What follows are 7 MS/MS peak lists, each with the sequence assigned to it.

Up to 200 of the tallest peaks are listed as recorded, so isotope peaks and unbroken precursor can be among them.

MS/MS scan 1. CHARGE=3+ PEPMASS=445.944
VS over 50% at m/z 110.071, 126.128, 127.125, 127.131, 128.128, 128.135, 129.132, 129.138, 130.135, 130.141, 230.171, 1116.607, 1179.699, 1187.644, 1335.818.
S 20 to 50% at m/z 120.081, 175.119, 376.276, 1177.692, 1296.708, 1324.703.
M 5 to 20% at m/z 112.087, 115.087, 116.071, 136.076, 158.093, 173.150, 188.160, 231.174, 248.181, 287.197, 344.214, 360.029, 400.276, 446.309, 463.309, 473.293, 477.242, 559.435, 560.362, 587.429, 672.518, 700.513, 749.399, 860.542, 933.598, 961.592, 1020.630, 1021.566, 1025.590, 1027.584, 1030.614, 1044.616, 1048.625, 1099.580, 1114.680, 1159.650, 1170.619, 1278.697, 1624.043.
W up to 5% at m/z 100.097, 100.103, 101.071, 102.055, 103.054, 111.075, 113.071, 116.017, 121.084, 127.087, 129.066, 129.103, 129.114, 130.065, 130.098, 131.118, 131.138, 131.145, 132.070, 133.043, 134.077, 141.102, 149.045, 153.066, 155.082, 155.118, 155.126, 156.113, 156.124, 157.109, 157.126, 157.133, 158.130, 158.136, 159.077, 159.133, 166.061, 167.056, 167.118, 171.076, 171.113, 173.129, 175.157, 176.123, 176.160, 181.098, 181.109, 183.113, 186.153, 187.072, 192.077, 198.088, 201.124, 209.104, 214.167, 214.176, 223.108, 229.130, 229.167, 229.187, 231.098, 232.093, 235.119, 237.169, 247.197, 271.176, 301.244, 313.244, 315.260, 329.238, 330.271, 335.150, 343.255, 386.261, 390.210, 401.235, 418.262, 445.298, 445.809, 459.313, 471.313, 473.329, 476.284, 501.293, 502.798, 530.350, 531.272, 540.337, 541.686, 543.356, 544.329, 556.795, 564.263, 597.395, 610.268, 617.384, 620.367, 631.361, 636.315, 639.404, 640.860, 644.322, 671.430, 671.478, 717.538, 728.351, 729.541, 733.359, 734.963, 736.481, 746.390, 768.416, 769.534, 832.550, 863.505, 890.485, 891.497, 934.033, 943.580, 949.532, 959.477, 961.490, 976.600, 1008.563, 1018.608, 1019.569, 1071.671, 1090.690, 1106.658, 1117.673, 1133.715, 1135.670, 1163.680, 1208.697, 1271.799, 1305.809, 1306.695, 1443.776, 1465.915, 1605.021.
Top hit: [TMT6plex]-K[TMT6plex]LC[Carbamidomethyl]TSLR (90%)
What each peak is: 112.087 imm R-17 | 126.128 reporter ion | 127.125 reporter ion | 127.131 reporter ion | 128.128 reporter ion | 128.135 reporter ion | 129.114 imm R | 129.132 reporter ion | 129.138 reporter ion | 130.135 reporter ion | 130.141 reporter ion | 131.138 reporter ion | 131.145 reporter ion | 133.043 imm C(cam) | 157.109 y1-18 | 158.093 y1-17 | 175.119 y1 | 176.123 y1 isotope | 230.171 tag ion | 231.174 tag ion isotope | 271.176 y2-17 | 476.284 y4 | 559.435 a1 | 587.429 b1 | 636.315 y5 | 672.518 a2 | 700.513 b2 | 749.399 y6 | 832.550 a3 | 860.542 b3 | 933.598 a4 | 943.580 b4-18 | 961.592 b4 | 1020.630 a5 | 1030.614 b5-18 | 1048.625 b5 | 1335.818 p

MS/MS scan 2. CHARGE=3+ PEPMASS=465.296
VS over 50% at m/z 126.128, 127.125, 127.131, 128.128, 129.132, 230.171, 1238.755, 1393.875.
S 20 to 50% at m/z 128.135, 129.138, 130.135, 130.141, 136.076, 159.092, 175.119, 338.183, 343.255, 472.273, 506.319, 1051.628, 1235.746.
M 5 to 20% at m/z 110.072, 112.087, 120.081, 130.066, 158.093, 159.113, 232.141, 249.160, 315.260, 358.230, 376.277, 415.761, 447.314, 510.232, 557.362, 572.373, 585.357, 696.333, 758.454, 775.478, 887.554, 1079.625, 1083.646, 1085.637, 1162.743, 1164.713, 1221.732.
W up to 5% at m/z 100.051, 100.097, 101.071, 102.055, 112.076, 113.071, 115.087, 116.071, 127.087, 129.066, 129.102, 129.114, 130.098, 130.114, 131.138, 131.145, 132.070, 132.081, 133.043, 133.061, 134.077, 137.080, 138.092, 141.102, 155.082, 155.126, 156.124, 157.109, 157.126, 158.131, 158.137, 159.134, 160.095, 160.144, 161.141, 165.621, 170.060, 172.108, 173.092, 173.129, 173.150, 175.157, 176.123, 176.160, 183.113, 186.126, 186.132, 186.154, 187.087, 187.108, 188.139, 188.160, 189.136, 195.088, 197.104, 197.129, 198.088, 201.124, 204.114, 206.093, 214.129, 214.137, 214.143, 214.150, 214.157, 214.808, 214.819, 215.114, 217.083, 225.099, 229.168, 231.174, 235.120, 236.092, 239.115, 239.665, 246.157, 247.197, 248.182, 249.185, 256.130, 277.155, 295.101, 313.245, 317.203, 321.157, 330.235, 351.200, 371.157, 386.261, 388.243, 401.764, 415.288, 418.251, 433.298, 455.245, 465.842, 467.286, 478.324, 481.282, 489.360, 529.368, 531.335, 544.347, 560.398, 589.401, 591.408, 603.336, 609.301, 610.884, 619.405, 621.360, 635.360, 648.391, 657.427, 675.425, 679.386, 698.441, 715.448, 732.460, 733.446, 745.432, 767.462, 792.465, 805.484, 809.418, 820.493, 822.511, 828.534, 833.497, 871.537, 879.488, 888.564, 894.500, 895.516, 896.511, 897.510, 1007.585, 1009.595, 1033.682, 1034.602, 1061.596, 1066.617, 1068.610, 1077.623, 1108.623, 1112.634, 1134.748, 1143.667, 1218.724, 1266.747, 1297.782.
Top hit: [TMT6plex]-IYIWK[TMT6plex]GR (99%)
What each peak is: 112.087 imm R-17 | 126.128 reporter ion | 127.125 reporter ion | 127.131 reporter ion | 128.128 reporter ion | 128.135 reporter ion | 129.114 imm R | 129.132 reporter ion | 129.138 reporter ion | 130.135 reporter ion | 130.141 reporter ion | 131.138 reporter ion | 131.145 reporter ion | 136.076 imm Y | 137.080 imm Y isotope | 157.109 y1-18 | 158.093 y1-17 | 159.092 imm W | 160.095 imm W isotope | 175.119 y1 | 176.123 y1 isotope | 214.129 y2-18 | 215.114 y2-17 | 230.171 tag ion | 231.174 tag ion isotope | 232.141 y2 | 315.260 a1 | 343.255 b1 | 388.243 y4^2+ | 478.324 a2 | 506.319 b2 | 572.373 y3-17 | 589.401 y3 | 591.408 a3 | 619.405 b3 | 657.427 int IWK[TMT6plex] | 758.454 y4-17 | 775.478 y4 | 805.484 b4 | 820.493 int YIWK[TMT6plex] | 871.537 y5-17 | 1034.602 y6-17 | 1051.628 y6 | 1134.748 a5 | 1162.743 b5 | 1393.875 p

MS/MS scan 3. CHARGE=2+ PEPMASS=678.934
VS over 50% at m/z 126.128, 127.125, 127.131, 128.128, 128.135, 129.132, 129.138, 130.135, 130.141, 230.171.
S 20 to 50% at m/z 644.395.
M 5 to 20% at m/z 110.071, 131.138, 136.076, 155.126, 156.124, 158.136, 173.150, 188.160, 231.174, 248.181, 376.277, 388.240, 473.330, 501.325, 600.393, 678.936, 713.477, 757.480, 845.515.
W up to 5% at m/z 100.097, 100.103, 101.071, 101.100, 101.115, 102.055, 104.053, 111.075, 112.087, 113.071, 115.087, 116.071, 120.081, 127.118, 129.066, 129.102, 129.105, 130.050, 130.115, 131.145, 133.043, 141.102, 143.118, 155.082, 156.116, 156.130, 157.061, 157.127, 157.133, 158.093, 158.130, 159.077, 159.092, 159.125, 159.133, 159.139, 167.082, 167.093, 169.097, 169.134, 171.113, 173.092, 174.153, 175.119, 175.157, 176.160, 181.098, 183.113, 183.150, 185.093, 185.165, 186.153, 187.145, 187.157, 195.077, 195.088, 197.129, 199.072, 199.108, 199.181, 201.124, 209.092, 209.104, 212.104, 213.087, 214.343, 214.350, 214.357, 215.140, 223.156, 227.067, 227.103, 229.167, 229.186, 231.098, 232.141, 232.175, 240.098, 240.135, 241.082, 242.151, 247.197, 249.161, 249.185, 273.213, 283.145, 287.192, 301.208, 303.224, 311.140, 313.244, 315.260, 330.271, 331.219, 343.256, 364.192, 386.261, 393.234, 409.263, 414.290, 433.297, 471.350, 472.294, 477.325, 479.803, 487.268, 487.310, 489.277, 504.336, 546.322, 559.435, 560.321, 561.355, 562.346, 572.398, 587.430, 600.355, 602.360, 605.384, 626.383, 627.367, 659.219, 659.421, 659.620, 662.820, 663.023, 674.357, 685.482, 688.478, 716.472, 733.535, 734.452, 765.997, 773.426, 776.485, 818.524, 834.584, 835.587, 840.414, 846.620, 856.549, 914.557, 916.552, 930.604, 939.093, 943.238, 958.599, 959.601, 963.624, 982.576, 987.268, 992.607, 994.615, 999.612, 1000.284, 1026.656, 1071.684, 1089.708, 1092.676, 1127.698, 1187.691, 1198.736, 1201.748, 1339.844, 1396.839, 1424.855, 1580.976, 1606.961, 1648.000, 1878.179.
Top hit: [TMT6plex]-TGIVLPNGK[TMT6plex] (99%)
What each peak is: 126.128 reporter ion | 127.125 reporter ion | 127.131 reporter ion | 128.128 reporter ion | 128.135 reporter ion | 129.132 reporter ion | 129.138 reporter ion | 130.135 reporter ion | 130.141 reporter ion | 131.138 reporter ion | 131.145 reporter ion | 230.171 tag ion | 231.174 tag ion isotope | 232.175 tag ion 2nd isotope | 303.224 a1 | 331.219 b1 | 376.277 y1 | 388.240 b2 | 433.297 y2 | 473.330 a3 | 501.325 b3 | 572.398 a4 | 600.393 b4 | 626.383 y4-18 | 627.367 y4-17 | 644.395 y4 | 678.936 p^2+ | 685.482 a5 | 713.477 b5 | 757.480 y5 | 856.549 y6 | 1026.656 y8

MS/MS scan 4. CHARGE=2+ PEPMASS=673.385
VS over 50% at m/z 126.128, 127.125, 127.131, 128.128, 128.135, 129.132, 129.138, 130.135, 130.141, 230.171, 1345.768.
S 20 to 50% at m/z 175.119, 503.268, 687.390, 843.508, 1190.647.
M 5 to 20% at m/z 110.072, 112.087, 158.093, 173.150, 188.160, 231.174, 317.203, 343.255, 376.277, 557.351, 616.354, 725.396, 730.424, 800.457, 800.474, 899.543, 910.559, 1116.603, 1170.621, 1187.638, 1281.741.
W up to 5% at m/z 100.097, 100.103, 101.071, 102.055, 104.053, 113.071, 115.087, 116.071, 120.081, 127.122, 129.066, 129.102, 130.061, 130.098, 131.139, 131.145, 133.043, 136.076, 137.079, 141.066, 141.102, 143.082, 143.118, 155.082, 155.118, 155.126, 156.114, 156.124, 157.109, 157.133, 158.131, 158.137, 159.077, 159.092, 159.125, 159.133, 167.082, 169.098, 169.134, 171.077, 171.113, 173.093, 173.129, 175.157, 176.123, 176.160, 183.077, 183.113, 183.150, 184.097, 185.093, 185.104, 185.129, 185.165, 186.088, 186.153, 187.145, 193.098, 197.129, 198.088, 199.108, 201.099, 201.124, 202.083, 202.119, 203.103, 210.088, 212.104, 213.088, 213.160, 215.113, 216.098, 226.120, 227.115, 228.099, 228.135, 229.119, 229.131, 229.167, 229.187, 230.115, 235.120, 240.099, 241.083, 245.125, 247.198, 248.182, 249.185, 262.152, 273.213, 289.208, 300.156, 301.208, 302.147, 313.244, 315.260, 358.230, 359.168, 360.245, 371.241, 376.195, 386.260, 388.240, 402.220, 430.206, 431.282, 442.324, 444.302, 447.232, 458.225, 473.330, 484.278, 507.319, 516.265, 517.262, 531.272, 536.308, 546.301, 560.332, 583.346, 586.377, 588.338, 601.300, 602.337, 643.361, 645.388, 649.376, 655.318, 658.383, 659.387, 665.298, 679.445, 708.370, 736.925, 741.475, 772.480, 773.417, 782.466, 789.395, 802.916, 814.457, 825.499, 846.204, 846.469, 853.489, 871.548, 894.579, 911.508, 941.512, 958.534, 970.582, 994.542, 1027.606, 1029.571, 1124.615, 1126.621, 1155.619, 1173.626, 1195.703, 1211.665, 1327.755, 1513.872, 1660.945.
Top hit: [TMT6plex]-SADIALVAGGSR (99%)
What each peak is: 112.087 imm R-17 | 126.128 reporter ion | 127.122 reporter ion | 127.125 reporter ion | 127.131 reporter ion | 128.128 reporter ion | 128.135 reporter ion | 129.132 reporter ion | 129.138 reporter ion | 130.135 reporter ion | 130.141 reporter ion | 131.139 reporter ion | 131.145 reporter ion | 157.109 y1-18 | 158.093 y1-17 | 175.119 y1 | 176.123 y1 isotope | 186.088 int AGG | 202.083 int GGS | 228.135 int VAG | 230.171 tag ion | 231.174 tag ion isotope | 245.125 y2-17 | 262.152 y2 | 289.208 a1 | 300.156 int ADI | 302.147 y3-17 | 317.203 b1 | 359.168 y4-17 | 360.245 a2 | 376.195 y4 | 388.240 b2 | 430.206 y5-17 | 447.232 y5 | 503.268 b3 | 546.301 y6 | 616.354 b4 | 659.387 y7 | 687.390 b5 | 730.424 y8 | 772.480 a6 | 782.466 b6-18 | 800.474 b6 | 825.499 y9-18 | 843.508 y9 | 871.548 a7 | 899.543 b7 | 941.512 y10-17 | 958.534 y10 | 970.582 b8 | 1027.606 b9 | 1029.571 y11 | 1345.768 p

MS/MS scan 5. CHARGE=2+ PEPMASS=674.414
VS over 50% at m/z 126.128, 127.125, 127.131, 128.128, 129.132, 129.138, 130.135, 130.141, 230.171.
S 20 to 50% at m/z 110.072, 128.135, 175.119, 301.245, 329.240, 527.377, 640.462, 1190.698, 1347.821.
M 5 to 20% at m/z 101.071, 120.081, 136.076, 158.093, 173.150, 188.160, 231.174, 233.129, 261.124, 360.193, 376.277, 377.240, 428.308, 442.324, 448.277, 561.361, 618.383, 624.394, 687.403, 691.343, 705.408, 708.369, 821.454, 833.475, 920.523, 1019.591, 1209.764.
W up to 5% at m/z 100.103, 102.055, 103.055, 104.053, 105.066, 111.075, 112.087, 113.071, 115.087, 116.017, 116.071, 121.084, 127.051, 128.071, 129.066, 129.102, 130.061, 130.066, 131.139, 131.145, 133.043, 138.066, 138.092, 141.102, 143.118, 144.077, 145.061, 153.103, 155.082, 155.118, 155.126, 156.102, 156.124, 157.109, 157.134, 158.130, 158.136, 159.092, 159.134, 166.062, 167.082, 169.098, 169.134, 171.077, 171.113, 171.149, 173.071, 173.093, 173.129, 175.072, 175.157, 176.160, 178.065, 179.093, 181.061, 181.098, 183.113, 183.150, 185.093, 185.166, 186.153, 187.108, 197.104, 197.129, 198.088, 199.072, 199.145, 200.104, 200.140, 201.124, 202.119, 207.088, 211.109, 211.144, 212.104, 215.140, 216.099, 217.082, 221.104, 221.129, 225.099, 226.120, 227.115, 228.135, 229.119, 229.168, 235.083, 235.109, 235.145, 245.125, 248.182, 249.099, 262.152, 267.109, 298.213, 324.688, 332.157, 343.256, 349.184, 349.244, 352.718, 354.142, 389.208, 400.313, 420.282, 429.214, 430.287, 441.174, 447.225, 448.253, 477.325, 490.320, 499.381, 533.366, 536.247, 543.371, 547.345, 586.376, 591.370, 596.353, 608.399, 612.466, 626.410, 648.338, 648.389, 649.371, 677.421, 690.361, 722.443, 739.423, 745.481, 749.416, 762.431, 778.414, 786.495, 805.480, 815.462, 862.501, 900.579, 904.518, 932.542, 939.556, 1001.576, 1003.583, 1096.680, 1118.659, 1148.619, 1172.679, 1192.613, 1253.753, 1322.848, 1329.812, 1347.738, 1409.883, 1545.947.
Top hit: [TMT6plex]-VVVIPYVSSR (99%)
What each peak is: 112.087 imm R-17 | 126.128 reporter ion | 127.125 reporter ion | 127.131 reporter ion | 128.128 reporter ion | 128.135 reporter ion | 129.132 reporter ion | 129.138 reporter ion | 130.135 reporter ion | 130.141 reporter ion | 131.139 reporter ion | 131.145 reporter ion | 136.076 imm Y | 157.109 y1-18 | 158.093 y1-17 | 175.119 y1 | 230.171 tag ion | 231.174 tag ion isotope | 245.125 y2-17 | 262.152 y2 | 301.245 a1 | 329.240 b1 | 332.157 y3-17 | 349.184 y3 | 360.193 int PYV | 400.313 a2 | 428.308 b2 | 447.225 int PYVS | 448.253 y4 | 499.381 a3 | 527.377 b3 | 612.466 a4 | 640.462 b4 | 690.361 y6-18 | 691.343 y6-17 | 708.369 y6 | 821.454 y7 | 900.579 b6 | 920.523 y8 | 1001.576 y9-18 | 1019.591 y9 | 1347.821 p

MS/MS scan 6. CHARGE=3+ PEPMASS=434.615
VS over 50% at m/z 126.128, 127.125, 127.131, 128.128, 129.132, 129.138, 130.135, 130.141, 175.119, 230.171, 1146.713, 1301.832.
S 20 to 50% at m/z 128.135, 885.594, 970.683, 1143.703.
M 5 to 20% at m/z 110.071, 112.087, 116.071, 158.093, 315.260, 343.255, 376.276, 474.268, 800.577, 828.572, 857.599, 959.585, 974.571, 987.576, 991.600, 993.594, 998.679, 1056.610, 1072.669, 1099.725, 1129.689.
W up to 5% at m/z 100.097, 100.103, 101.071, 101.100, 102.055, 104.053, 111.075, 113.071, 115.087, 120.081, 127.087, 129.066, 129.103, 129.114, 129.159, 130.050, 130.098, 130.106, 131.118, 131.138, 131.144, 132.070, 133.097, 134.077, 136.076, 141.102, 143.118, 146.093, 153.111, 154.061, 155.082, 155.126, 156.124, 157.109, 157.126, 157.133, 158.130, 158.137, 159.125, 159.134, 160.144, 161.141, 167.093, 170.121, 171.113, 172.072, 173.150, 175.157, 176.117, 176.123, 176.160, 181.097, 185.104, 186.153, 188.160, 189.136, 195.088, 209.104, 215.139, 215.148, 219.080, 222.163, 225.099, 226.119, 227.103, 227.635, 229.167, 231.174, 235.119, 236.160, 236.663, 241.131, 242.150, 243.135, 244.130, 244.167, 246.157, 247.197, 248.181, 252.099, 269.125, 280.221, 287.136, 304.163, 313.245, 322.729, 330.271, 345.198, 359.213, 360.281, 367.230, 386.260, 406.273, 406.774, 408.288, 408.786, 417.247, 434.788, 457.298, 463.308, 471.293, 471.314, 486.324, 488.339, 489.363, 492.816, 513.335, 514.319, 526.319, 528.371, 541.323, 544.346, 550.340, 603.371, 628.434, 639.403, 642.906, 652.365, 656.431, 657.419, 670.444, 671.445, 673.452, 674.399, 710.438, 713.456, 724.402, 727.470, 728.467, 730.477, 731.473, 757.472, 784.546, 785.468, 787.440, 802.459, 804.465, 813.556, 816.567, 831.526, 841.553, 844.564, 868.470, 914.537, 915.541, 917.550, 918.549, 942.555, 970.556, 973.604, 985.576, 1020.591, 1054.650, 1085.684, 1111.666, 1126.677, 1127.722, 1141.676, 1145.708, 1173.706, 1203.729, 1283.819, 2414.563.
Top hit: [TMT6plex]-LQK[TMT6plex]GLER (99%)
What each peak is: 101.071 imm Q | 102.055 imm E | 112.087 imm R-17 | 126.128 reporter ion | 127.125 reporter ion | 127.131 reporter ion | 128.128 reporter ion | 128.135 reporter ion | 129.114 imm R | 129.132 reporter ion | 129.138 reporter ion | 130.135 reporter ion | 130.141 reporter ion | 131.138 reporter ion | 131.144 reporter ion | 157.109 y1-18 | 158.093 y1-17 | 175.119 y1 | 176.123 y1 isotope | 230.171 tag ion | 231.174 tag ion isotope | 287.136 y2-17 | 304.163 y2 | 315.260 a1 | 343.255 b1 | 406.273 b3-17^2+ | 417.247 y3 | 471.293 y6-18^2+ | 471.314 b2 | 474.268 y4 | 528.371 int K[TMT6plex]GL | 656.431 int QK[TMT6plex]GL | 657.419 int K[TMT6plex]GLE | 800.577 a3 | 828.572 b3 | 831.526 y5 | 857.599 a4 | 885.594 b4 | 942.555 y6-17 | 959.585 y6 | 970.683 a5 | 998.679 b5 | 1099.725 a6 | 1127.722 b6 | 1301.832 p

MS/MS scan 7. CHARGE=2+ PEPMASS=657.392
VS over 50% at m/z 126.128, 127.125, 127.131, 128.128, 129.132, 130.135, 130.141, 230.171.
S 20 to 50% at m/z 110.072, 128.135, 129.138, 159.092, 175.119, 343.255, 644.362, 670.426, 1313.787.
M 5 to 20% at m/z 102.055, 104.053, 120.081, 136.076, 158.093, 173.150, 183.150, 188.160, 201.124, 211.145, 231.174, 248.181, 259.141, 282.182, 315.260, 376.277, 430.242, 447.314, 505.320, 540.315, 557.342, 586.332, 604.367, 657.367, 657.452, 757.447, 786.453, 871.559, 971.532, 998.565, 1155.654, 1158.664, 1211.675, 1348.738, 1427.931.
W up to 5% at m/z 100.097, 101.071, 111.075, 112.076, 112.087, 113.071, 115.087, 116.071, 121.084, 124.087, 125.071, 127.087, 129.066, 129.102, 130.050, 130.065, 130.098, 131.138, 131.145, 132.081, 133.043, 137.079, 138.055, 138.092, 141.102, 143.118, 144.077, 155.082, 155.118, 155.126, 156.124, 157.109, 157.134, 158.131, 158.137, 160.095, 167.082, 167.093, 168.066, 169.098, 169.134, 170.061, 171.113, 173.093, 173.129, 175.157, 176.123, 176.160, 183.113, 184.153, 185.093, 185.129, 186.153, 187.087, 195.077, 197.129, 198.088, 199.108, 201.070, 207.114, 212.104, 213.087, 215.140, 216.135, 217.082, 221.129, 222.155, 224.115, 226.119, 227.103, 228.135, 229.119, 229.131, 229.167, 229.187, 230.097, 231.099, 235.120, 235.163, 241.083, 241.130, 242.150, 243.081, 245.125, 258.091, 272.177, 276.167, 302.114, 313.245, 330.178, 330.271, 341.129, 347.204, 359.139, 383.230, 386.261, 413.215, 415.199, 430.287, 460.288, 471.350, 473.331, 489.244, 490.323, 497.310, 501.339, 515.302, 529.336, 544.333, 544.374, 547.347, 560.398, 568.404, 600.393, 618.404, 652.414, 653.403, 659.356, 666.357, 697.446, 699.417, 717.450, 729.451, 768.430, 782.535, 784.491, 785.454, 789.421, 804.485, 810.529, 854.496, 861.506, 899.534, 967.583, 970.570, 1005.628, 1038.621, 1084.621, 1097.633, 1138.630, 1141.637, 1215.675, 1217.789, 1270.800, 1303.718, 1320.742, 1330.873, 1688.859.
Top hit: [TMT6plex]-LWDIPLATR (99%)
What each peak is: 112.087 imm R-17 | 126.128 reporter ion | 127.125 reporter ion | 127.131 reporter ion | 128.128 reporter ion | 128.135 reporter ion | 129.132 reporter ion | 129.138 reporter ion | 130.135 reporter ion | 130.141 reporter ion | 131.138 reporter ion | 131.145 reporter ion | 157.109 y1-18 | 158.093 y1-17 | 159.092 imm W | 160.095 imm W isotope | 175.119 y1 | 176.123 y1 isotope | 230.171 tag ion | 231.174 tag ion isotope | 259.141 y2-17 | 276.167 y2 | 282.182 int PLA | 315.260 a1 | 330.178 y3-17 | 343.255 b1 | 347.204 y3 | 383.230 int PLAT | 415.199 int WDI | 460.288 y4 | 501.339 a2 | 529.336 b2 | 540.315 y5-17 | 557.342 y5 | 644.362 b3 | 652.414 y6-18 | 653.403 y6-17 | 670.426 y6 | 729.451 a4 | 757.447 b4 | 768.430 y7-17 | 785.454 y7 | 854.496 b5 | 967.583 b6 | 971.532 y8 | 1038.621 b7 | 1313.787 p

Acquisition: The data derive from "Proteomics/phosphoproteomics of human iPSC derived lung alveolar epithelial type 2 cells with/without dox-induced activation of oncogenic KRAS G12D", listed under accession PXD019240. Origin (species): Homo sapiens. enzyme=trypsin. The instrument in this experiment was Q Exactive HF-X. Note that fragments of known charge are reported as if singly charged.